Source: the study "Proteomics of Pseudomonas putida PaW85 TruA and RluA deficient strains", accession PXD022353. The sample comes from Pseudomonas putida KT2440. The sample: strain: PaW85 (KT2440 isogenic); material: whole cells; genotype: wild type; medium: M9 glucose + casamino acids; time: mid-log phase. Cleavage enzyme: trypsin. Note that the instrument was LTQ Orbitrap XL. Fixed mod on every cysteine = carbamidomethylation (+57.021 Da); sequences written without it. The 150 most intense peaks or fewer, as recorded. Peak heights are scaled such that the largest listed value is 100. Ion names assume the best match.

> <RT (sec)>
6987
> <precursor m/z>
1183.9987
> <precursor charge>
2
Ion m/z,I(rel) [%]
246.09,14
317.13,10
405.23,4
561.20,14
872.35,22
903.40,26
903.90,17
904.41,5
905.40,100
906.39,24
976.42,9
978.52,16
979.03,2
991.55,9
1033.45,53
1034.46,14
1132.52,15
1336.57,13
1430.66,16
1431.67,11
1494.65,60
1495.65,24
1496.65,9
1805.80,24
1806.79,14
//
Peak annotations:
405.23 → y3
905.40 → y8
976.42 → y9
1033.45 → y10
1132.52 → y11
1336.57 → y13
1494.65 → y15
1805.80 → y18
903.40 → y18(2+)
246.09 → b2
317.13 → b3
561.20 → b5
872.35 → b8
903.90 → y18(2+) iso1
906.39 → y8 iso1
1034.46 → y10 iso1
1495.65 → y15 iso1
1496.65 → y15 iso2
Leading candidate: MNAEDPDVGTGM(ox)VGAPACGDVMR selected as M+1
Match confidence: 90%
PTMs: oxidation on M12; Molecular formula: C93H152N28O36S4; Bonds covered: 10 of 22; Neutral mass: 2365.983 Da (M+1 peak); Order not fixed by the main ion series: M1-N2, E4-D5, P6-V8, G9-T10, G11-M12, P16-D20, V21-R23